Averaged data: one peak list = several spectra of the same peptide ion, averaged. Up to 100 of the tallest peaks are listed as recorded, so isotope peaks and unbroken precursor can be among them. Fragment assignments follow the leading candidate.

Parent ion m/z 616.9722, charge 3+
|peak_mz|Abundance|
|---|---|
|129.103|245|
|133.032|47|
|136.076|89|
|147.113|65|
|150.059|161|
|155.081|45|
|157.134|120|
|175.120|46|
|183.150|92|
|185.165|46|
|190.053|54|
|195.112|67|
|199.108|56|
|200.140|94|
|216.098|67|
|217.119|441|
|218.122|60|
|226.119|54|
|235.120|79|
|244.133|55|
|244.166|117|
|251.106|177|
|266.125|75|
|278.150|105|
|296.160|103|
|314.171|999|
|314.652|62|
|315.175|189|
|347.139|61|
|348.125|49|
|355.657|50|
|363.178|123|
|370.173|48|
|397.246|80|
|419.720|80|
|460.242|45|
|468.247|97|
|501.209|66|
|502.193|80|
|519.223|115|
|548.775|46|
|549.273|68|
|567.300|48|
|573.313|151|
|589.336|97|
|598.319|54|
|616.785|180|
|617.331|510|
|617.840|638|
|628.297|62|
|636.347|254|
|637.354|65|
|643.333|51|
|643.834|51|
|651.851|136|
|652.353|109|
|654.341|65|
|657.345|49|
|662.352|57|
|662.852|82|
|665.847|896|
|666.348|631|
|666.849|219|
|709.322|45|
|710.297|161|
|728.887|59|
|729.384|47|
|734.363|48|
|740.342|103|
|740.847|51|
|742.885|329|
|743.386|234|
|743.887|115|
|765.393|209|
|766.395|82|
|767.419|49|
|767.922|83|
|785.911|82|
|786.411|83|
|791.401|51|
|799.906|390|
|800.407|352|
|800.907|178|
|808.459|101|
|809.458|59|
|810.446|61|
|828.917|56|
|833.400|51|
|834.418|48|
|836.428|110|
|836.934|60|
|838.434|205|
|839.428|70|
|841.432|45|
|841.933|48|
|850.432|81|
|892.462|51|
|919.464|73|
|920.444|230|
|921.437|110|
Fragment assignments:
150.059 y(1) +M
251.106 y(2) +T
519.223 y(5) +PGN
636.347 b(6)
765.393 b(7) +E
665.847 b(12)^2
742.885 b(14)^2 +PG
799.906 b(15)^2 +N
850.432 b(16)^2 +T
347.139 y(3)-18
348.125 y(3)-17
501.209 y(5)-18
502.193 y(5)-17
791.401 b(15)-17^2
841.432 b(16)-18^2
370.173 internal PGNT
637.354 b(6) M+1
666.348 b(12)^2 M+1
666.849 b(12)^2 M+2
743.386 b(14)^2 M+1
743.887 b(14)^2 M+2
766.395 b(7) M+1
800.407 b(15)^2 M+1
800.907 b(15)^2 M+2
841.933 b(16)-18^2 M+1
Match: APRPVDEPRTPNPGNTM
Certainty: near certain, 99%
Lower-ranked matches: none in contention
Elemental formula: C77H125N25O26S
Matched intensity: 37%
Cleavages seen: 6 of 16
Source protein: ATP-dependent zinc metalloprotease FtsH (ftsH, P0AAI3)
Order not fixed by the main ion series: A1-D6, P8-N12, P13-G14

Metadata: The sample was obtained from Escherichia coli. Fragmented by HCD.